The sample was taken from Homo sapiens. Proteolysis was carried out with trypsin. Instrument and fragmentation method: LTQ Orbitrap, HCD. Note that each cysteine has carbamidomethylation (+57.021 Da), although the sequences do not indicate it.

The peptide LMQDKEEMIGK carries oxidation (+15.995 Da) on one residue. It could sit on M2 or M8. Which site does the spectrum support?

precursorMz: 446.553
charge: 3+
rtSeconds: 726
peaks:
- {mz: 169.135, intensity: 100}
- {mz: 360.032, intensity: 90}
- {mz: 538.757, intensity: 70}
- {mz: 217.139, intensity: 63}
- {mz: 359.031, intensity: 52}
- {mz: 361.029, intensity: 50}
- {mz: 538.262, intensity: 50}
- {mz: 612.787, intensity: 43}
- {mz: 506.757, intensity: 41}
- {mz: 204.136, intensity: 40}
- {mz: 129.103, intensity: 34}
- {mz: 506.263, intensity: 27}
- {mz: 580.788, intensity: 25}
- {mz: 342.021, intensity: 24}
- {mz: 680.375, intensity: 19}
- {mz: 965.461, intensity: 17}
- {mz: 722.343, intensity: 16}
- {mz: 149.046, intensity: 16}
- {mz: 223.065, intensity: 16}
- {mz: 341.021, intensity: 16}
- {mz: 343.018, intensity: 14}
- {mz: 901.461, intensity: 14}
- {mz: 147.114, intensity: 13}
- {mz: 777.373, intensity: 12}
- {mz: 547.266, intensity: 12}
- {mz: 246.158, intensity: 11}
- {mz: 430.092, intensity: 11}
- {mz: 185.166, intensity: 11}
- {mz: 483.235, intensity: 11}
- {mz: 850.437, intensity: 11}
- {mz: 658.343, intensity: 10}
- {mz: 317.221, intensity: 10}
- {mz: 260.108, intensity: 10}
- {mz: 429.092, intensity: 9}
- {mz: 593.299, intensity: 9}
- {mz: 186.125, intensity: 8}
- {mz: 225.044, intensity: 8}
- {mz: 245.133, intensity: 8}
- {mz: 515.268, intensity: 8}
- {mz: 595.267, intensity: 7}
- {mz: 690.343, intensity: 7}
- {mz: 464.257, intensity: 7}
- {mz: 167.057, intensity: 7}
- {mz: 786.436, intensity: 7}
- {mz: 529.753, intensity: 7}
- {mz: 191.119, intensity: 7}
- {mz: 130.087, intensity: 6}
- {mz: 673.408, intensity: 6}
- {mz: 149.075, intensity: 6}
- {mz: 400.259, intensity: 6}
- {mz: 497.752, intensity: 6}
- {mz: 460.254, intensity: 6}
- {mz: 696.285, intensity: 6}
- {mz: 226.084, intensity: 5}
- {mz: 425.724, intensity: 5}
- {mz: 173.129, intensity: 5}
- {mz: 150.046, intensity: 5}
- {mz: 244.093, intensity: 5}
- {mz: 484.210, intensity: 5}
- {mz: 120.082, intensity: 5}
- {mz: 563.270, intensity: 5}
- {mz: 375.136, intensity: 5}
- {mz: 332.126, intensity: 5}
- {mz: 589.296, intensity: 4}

It is on M8, making the peptide LMQDKEEM(ox)IGK. The assignment to M8 agrees with y(9)++ at 547.266, y(6) at 722.343 and y(8) at 965.461, while the assignment to M2 does not.

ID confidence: high, 99%
Fragment annotation: 129.10 y(1)-H2O; 130.09 y(1)-NH3; 147.11 y(1); 186.13 y(2)-H2O; 204.14 y(2); 217.14 a(2); 245.13 b(2); 317.22 y(3); 375.14 internal MQD; 400.26 y(4)-CH4SO; 425.72 y(7)++; 464.26 y(4); 483.24 y(8)++; 515.27 y(9)-CH4SO++; 538.26 y(9)-H2O++; 538.76 y(9)-NH3++; 547.27 y(9)++; 580.79 y(10)-CH4SO++; 593.30 y(5); 612.79 y(10)++; 658.34 y(6)-CH4SO; 722.34 y(6); 786.44 y(7)-CH4SO; 850.44 y(7); 965.46 y(8)